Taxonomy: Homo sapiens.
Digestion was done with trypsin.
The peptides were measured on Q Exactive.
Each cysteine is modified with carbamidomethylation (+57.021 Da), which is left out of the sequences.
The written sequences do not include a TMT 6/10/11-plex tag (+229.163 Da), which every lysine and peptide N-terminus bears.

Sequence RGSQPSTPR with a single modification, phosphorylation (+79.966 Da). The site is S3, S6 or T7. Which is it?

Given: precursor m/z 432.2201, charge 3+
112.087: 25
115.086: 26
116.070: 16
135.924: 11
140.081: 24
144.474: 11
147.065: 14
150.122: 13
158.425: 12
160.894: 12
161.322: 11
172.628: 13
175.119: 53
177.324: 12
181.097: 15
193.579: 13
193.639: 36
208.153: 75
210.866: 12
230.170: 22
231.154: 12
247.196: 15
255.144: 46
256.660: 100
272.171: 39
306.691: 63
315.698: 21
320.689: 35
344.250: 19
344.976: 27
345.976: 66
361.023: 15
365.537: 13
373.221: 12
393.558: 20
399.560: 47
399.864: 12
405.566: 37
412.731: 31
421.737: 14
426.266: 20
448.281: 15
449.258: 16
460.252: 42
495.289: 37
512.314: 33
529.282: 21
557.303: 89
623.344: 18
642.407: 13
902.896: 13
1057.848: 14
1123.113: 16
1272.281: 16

Compatible with y4 at 460.252 and y5 at 557.303: S3. Not compatible: S6. When tested against y3 at 373.221, y4 at 460.252 and y5 at 557.303, the placement at S3 holds and the placement at T7 does not. The site of modification is S3; the peptide is RGS(ph)QPSTPR.

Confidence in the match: confident, 99%
Annotated peaks: y1 = 175.119; y2 = 272.171; y3 = 373.221; y4 = 460.252; y5 = 557.303; b1^2+ = 193.639; y2-17 = 255.144; b2-17 = 426.266; b3-98 = 512.314; b3-98^2+ = 256.660; b4-98^2+ = 320.689; b6-98^2+ = 412.731; parent-98^3+ = 399.560; imm. R-17 = 112.087; cleaved tag = 230.170